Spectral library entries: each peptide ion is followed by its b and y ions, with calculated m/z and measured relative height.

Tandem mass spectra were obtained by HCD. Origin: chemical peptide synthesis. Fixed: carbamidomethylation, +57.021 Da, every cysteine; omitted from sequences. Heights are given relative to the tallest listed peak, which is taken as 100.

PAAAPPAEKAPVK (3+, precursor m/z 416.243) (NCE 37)
147.113 (44) y1
169.097 (79) b2
240.134 (78) b3
246.181 (12) y2
311.171 (100) b4
343.234 (63) y3
408.224 (58) b5
414.271 (30) y4
417.229 (3) b9 2+
420.253 (35) y8 2+
452.748 (3) b10 2+
468.779 (46) y9 2+
505.277 (4) b6
542.366 (11) y5
576.314 (21) b7
671.409 (14) y6
705.357 (3) b8
742.446 (18) y7
839.499 (43) y8
936.551 (11) y9

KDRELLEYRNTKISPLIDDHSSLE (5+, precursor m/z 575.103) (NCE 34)
148.060 (100) y1
244.129 (4) b2
261.145 (10) y2
442.745 (3) b7 2+
516.283 (13) b12 3+
529.273 (3) b4
553.977 (9) b13 3+
582.988 (18) b14 3+
602.328 (5) b9 2+
615.339 (14) b15 3+
653.034 (7) b16 3+
659.349 (7) b10 2+
663.333 (5) y12 2+
663.341 (5) y17 3+
709.873 (12) b11 2+
729.071 (3) b18 3+
767.413 (23) b19 3+
773.920 (25) b12 2+
802.321 (11) y7
830.462 (13) b13 2+
873.979 (11) b14 2+
915.405 (9) y8
922.505 (4) b15 2+

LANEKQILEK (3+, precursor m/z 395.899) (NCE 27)
147.113 (17) y1
185.128 (12) b2
276.155 (9) y2
342.687 (1) b6 2+
379.742 (4) y6 2+
389.239 (13) y3
428.214 (2) b4
444.263 (7) y7 2+
501.285 (49) y8 2+
502.324 (8) y4
536.803 (100) y9 2+
556.309 (1) b5
630.382 (13) y5
684.367 (9) b6
758.477 (11) y6
797.452 (7) b7
887.520 (9) y7

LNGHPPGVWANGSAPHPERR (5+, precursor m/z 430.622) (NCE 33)
166.114 (6) y2 2+
175.119 (99) y1
228.134 (14) b2
264.481 (8) y6 3+
279.161 (18) y4 2+
331.220 (27) y2
347.691 (21) y5 2+
396.217 (100) y6 2+
422.215 (33) b4
431.736 (47) y7 2+
475.252 (34) y8 2+
503.762 (83) y9 2+
515.267 (33) b10 2+
544.278 (8) y15 3+
557.315 (44) y4
560.784 (74) y10 2+
596.302 (24) y11 2+
616.320 (12) b6
673.342 (22) b7
772.410 (44) b8

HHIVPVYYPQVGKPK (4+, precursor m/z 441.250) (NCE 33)
138.066 (2) b2 2+
147.113 (33) y1
194.608 (3) b3 2+
244.142 (11) b4 2+
244.166 (52) y2
275.125 (87) b2
292.669 (16) b5 2+
342.203 (4) b6 2+
377.235 (67) y7 2+
388.209 (100) b3
423.735 (5) b7 2+
425.908 (9) y11 3+
429.282 (39) y4
458.766 (11) y8 2+
487.278 (86) b4
528.350 (43) y5
539.296 (3) b14 3+
638.358 (18) y11 2+
656.409 (11) y6
683.399 (18) b6
753.462 (58) y7
846.462 (11) b7
916.525 (14) y8
1079.588 (17) y9

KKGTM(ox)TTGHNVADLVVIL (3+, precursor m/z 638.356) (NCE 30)
129.102 (9) b2 2+
132.102 (10) y1
245.186 (27) y2
257.197 (1) b2
344.254 (1) y3
415.266 (1) b4
536.764 (2) b10 2+
586.298 (4) b11 2+
621.817 (3) b12 2+
679.330 (30) b13 2+
735.872 (67) b14 2+
785.406 (100) b15 2+
821.419 (4) b8
834.941 (63) b16 2+
891.483 (5) b17 2+
1171.589 (1) b11